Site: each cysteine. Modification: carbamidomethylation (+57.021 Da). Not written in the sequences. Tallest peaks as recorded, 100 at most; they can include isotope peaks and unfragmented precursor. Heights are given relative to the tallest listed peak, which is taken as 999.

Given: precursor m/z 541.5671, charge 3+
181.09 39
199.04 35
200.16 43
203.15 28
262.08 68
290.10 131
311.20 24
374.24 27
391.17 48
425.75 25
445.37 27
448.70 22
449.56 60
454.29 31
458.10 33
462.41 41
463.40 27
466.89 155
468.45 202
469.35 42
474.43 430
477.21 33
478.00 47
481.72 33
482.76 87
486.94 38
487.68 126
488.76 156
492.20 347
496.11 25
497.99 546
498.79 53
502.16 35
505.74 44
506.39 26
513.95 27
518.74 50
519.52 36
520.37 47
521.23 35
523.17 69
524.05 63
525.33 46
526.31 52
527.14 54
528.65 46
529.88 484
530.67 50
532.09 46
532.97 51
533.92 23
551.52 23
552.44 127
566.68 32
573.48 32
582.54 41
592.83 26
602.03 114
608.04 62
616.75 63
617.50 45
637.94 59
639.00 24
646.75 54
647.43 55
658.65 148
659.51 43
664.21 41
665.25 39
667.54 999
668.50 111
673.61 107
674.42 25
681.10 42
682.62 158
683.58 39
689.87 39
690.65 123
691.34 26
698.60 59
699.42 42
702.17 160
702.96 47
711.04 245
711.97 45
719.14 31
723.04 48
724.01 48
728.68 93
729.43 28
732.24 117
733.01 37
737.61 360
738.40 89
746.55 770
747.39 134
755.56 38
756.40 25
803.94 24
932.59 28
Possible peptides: {"CETEGNPHTHEAGAL": "99%"}
PTMs: only the fixed ones
Chemical formula: C65H99N21O26S
Error: +0.2 ppm
Bond coverage: 8 of 14
Order taken from the database: G5-N6, P7-A12
Ions assigned:
y(2) 203.15
y(9) 932.59
y(9)++ 466.89
y(11)++ 552.44
y(13)++ 667.54
y(14)++ 732.24
b(2) 290.10
b(3) 391.17
b(6) 691.34
b(12)++ 682.62
b(13)++ 711.04
b(13)+++ 474.43
b(14)++ 746.55
b(14)+++ 497.99
b(12)-H2O++ or b(12)-NH3++ 673.61
b(13)-H2O++ or b(13)-NH3++ 702.17

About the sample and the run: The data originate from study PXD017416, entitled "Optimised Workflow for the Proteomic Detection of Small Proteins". The origin of the sample is Bacillus subtilis subsp. subtilis str. 168. Conditions of this sample: strain: 168 trp+; material: cells (intracellular proteins); extract: Lys-C digest; method: LTQ Orbitrap Elite, CID. MS/MS fragmentation: CID. MS2 resolution: low (0.5 m/z tolerance).